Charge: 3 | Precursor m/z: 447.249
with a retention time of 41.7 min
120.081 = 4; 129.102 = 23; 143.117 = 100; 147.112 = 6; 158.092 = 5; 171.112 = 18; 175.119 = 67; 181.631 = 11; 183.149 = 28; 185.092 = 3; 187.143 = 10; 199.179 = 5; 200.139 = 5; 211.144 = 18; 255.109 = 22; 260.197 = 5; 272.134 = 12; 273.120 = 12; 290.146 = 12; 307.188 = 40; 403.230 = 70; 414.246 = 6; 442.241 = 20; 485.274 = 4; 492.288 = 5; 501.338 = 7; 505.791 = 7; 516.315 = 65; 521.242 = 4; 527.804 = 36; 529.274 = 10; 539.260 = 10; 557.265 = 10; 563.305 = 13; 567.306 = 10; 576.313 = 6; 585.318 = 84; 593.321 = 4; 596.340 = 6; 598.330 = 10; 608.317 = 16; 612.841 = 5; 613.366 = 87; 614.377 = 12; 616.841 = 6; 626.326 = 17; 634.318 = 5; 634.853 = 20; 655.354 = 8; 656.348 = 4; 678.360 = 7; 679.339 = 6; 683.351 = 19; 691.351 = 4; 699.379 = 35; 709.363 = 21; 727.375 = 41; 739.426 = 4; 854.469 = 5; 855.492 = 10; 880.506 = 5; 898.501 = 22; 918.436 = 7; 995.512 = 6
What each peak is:
* 143.117 = a2
* 158.092 = y1-NH3
* 171.112 = b2
* 175.119 = y1
* 183.149 = int. PL-CO
* 185.092 = int. PS
* 211.144 = int. PL
* 272.134 = y2-H2O
* 273.120 = y2-NH3
* 290.146 = y2
* 307.188 = y5^2
* 403.230 = y3
* 414.246 = a4
* 442.241 = b4
* 516.315 = y4
* 527.804 = y9^2
* 576.313 = y10-H2O^2
* 585.318 = y10^2
* 596.340 = y5-NH3
* 598.330 = a6
* 608.317 = b6-H2O
* 613.366 = y5
* 626.326 = b6
* 634.853 = y11^2
* 699.379 = a7
* 709.363 = b7-H2O
* 727.375 = b7
* 898.501 = y8
Top candidate: AVDRPSTPLIDR
Estimated confidence: 0.99
Modified residues: none
Chemical formula: C57H98N18O19
Theoretical neutral mass: 1338.7256 Da
Explained intensity: 75%
Backbone bonds with an ion: 10 of 11
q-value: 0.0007
Observed mass: 1338.725 Da
Peptide ends: one end was not made by the enzyme
Order not fixed by the main ion series: P5-S6

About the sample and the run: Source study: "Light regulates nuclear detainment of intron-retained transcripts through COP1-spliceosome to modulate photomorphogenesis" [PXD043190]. The specimen is from Arabidopsis thaliana. Conditions of this sample: genotype: DCS1 overexpression (YFP tag); treatment: immunoprecipitation bait DCS1 (YFP tag). The digest was prepared with trypsin. Which instrument and fragmentation? Orbitrap Fusion and HCD.